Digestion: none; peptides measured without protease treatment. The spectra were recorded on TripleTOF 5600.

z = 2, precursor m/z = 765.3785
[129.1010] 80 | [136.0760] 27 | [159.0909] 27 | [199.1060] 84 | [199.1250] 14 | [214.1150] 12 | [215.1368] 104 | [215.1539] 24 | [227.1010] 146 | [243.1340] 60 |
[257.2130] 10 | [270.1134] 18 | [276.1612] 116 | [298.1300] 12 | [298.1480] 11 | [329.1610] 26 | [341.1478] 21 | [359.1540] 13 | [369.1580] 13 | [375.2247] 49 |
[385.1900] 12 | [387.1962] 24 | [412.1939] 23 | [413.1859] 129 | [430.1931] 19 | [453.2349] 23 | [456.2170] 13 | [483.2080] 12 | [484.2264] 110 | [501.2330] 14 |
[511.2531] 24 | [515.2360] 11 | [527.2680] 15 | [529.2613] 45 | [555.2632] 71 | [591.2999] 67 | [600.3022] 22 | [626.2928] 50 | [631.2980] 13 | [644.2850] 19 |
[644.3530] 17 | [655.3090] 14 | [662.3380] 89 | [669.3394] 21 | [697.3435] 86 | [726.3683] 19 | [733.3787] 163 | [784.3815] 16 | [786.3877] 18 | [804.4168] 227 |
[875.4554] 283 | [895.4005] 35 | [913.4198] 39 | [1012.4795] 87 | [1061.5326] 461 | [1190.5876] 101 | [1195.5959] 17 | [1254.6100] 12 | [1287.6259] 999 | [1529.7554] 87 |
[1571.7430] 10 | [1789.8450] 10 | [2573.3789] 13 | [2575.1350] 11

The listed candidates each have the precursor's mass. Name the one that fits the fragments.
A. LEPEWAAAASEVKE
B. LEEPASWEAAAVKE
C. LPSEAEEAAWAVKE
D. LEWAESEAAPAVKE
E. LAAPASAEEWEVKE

Chosen: A (LEPEWAAAASEVKE).

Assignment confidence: secure
What each peak is: imm W 159.0909 | a2 215.1368 | b2 243.1340 | internal WAA 329.1610 | y3 375.2247 | internal PEW 413.1859 | y5 591.2999 | internal PEWAAA 626.2928 | b5 655.3090 | y6 662.3380 | y7 733.3787 | y8-H2O 786.3877 | y8 804.4168 | y9 875.4554 | y10 1061.5326 | y11 1190.5876 | b12 1254.6100 | y12 1287.6259 | precursor 1529.7554